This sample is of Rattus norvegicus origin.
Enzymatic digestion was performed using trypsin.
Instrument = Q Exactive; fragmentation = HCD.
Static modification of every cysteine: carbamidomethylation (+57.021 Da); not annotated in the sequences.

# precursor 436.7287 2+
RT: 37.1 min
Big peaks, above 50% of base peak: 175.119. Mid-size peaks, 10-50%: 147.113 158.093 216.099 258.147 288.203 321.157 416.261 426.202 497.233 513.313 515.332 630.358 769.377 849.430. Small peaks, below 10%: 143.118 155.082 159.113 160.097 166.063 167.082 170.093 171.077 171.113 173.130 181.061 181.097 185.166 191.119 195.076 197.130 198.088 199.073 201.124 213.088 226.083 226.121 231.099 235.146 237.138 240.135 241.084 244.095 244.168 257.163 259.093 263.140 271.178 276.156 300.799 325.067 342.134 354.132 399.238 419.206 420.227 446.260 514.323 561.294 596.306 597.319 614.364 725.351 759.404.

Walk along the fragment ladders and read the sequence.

The precursor ion (m/z 436.7287, charge 2+) has a neutral mass of 871.443 Da.

y-ion ladder, read starting at the C-terminus, from H2O plus a proton (19.018):
y1 175.119: +156.101 = R
y2 288.203: +113.084 = L/I
y(n) 416.261: +128.058 = a mass that would fit Q, or A + G
y(n) 513.313: +97.052 = P
y(n) 614.364: +101.051 = T
MH+ - last y ion: 258.09 = maybe E + E

Putting the steps together: {258.09}TP{128.058}LR. This is not a full sequence. L stands for leucine or isoleucine, which have the same mass.

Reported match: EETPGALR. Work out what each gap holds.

The gap of 258.09 is EE, calculated 258.085.
The gap of 128.058 is GA, calculated 128.059.
The peptide's calculated mass is 871.440 Da.

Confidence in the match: 0.99
Fragment ions: y1-NH3 (158.093); y1 (175.119); a2 (231.099); b2-H2O (241.084); y5 2+ (257.163); b2 (259.093); y2-NH3 (271.178); y2 (288.203); b3-H2O (342.134); y4-NH3 (399.238); y4 (416.261); y5 (513.313); y6 (614.364)